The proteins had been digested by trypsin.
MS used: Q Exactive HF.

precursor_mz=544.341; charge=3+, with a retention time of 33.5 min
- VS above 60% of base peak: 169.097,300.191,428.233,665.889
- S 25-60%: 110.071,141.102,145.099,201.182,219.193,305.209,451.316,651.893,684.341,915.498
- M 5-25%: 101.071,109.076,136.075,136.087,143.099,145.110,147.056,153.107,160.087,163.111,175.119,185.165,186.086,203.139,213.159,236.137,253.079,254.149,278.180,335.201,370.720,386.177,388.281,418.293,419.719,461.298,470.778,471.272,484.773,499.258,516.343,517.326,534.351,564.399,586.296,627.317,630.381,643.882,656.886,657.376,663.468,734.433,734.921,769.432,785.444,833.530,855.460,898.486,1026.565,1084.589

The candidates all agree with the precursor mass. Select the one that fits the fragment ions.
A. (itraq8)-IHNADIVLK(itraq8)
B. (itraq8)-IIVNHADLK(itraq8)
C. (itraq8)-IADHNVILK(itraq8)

Pick A, (itraq8)-IHNADIVLK(itraq8). Compare the matched b and y ions: 10 for A, 3 for B and 5 for C.

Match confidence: very high
Peak identities: {"110.07": "imm(H)", "278.18": "b2^2", "305.21": "intact tag", "335.20": "b3^2", "370.72": "b4^2", "418.29": "b1", "419.72": "b5-NH3^2", "428.23": "b5^2", "451.32": "y1", "484.77": "b6^2", "564.40": "y2", "663.47": "y3", "855.46": "b5"}